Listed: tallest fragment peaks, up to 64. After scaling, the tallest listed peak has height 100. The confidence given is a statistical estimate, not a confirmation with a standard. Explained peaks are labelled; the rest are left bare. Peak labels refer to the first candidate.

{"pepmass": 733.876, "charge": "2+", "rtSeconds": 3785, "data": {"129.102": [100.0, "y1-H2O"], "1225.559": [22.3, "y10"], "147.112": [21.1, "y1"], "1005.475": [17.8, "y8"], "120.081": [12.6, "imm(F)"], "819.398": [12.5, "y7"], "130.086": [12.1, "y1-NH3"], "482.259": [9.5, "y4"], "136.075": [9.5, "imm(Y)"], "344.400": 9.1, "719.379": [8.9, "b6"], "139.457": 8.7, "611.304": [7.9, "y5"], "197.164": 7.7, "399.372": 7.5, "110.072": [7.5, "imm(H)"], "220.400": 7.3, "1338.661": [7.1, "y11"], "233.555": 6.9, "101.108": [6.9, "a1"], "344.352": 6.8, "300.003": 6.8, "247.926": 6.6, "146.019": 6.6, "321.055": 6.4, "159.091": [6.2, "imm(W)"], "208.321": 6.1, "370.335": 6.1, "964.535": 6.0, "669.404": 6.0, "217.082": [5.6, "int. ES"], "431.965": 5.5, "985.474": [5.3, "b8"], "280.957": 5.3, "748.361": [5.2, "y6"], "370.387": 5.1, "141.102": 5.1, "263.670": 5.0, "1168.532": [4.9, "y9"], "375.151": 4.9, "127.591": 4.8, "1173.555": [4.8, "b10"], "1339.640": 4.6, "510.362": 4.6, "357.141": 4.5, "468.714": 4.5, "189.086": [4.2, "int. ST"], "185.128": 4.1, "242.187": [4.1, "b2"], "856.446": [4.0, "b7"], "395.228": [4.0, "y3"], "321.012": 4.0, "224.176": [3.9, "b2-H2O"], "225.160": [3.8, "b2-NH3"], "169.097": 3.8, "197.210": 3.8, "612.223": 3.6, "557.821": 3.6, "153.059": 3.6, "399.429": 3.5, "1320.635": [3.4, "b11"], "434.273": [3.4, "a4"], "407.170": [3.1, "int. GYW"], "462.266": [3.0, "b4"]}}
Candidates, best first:
1. KLGYWAHESTFK (99%)
Modifications: none; Calculated mass: 1465.7354 Da; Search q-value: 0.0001; Source protein: DNA polymerase (2, P03680); Residues: 479-490; Neutral mass: 1465.737 Da; Order not fixed by the main ion series: none

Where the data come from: Proteins were digested with trypsin. Instrument used: Q Exactive.